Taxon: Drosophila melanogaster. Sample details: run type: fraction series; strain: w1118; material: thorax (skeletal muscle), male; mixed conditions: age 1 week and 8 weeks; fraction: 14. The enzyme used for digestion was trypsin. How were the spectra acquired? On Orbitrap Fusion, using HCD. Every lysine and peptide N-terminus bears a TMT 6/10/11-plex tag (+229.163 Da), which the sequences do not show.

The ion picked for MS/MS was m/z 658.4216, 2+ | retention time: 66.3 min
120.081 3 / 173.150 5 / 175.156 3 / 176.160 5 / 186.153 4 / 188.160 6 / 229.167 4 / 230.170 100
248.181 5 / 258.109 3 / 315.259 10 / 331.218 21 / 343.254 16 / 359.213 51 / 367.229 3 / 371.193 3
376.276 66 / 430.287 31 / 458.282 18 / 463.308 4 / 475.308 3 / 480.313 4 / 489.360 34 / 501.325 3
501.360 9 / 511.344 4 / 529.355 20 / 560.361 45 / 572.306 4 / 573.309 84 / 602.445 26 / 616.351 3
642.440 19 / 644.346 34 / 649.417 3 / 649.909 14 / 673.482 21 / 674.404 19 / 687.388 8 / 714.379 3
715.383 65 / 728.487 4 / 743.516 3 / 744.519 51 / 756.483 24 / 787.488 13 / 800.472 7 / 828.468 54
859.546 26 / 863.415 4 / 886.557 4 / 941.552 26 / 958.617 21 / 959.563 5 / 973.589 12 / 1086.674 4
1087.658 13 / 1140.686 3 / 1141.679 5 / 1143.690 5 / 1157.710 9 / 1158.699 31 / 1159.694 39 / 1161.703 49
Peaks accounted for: tag ion = 230.170, a1 = 315.259, b1 = 343.254, y1 = 376.276, b2 = 430.287, y2 = 463.308, a3 = 501.360, b3-H2O = 511.344, b3 = 529.355, y3 = 560.361, b4 = 642.440, parent-H2O(2+) = 649.417, parent-NH3(2+) = 649.909, y4 = 674.404, a5 = 728.487, b5 = 756.483, y5 = 787.488, y6 = 886.557, y7 = 973.589
Rank 1: LSVLNPSK (prob. 99%)
Calculated monoisotopic mass: 1314.8277 Da
Explained intensity: 35%
Backbone bonds with an ion: 7 of 7
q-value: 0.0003
From protein: CLIP-associating protein (chb, Q9NBD7)
Protein positions: 1453-1460
Measured neutral mass: 1314.829 Da
Residues the ladder does not order: none
Further peaks fit a co-eluting peptide: EVDAALLK/2 at m/z 658.91, with b2 = 458.282, y2 = 489.360, b3 = 573.309, y3 = 602.445, b4 = 644.346, y4 = 673.482, b5 = 715.383, y5 = 744.519, b6 = 828.468, y6 = 859.546, b7 = 941.552, y7 = 958.617